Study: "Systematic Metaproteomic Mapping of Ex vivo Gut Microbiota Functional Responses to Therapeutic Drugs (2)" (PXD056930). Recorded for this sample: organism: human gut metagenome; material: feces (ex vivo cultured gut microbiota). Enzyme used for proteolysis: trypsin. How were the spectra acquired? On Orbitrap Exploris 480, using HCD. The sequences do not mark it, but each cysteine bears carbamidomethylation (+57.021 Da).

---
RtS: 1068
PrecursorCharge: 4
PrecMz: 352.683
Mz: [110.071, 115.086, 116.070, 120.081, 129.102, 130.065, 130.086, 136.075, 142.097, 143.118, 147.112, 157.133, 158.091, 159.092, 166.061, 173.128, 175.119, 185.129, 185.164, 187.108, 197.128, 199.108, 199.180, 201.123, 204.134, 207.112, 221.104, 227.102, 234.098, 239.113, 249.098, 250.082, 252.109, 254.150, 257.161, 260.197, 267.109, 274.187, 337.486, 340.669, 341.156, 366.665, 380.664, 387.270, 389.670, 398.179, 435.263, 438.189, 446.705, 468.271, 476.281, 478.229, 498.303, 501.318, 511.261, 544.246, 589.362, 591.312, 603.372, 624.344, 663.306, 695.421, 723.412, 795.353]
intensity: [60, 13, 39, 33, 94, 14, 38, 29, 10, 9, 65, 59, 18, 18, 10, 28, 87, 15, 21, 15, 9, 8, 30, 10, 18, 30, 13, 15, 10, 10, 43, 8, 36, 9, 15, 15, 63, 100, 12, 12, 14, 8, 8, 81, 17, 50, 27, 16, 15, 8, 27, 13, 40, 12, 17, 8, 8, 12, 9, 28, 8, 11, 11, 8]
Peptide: GGHWKNDPELVR
Match confidence: 99%
Modifications: none; Elemental formula: C62H94N20O18; Calculated mass: 1406.7055 Da; Matched intensity: 38%; Backbone bonds with an ion: 8 of 11; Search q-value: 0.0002; Neutral mass: 1406.703 Da; Residues the ladder does not order: G1-H3, K5-N6
Peak assignments: 110.071 is immonium H, 158.091 is y1-NH3, 159.092 is immonium W, 175.119 is y1, 234.098 is b3-H2O, 252.109 is b3, 257.161 is y2-NH3, 274.187 is y2, 340.669 is b6^2, 341.156 is b9^3, 387.270 is y3, 389.670 is b7-NH3^2, 398.179 is b7^2, 438.189 is b4, 446.705 is b8^2, 498.303 is y4-H2O, 663.306 is b6-NH3, 795.353 is b7